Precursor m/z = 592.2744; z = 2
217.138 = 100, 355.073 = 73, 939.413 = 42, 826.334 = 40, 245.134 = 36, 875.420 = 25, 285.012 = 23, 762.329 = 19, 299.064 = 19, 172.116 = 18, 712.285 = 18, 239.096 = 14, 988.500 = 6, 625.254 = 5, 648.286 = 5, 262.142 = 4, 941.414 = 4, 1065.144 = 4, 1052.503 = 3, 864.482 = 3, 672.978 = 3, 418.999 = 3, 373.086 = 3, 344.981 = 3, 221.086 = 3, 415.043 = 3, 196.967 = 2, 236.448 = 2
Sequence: MLLNSSM[+15.9949]EDK
Confidence: very strong, 99%
Mods: oxidation on M7; Chemical formula: C47H82N12O19S2; Monoisotopic mass: 1182.5261 Da; Cleavages seen: 6 of 9; Protein's organism: Homo sapiens; Precursor neutral mass: 1182.534 Da; Order taken from the database: S6-E8, D9-K10
Ions assigned: a2 217.138, b2 245.134, y2 262.142, y5 625.254, y6-CH4SO 648.286, y6 712.285, y7-CH4SO 762.329, y7 826.334, y8-CH4SO 875.420, y8 939.413, y9-CH4SO 988.500, y9 1052.503

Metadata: The sample material stems from Homo sapiens. The fragmentation method was HCD.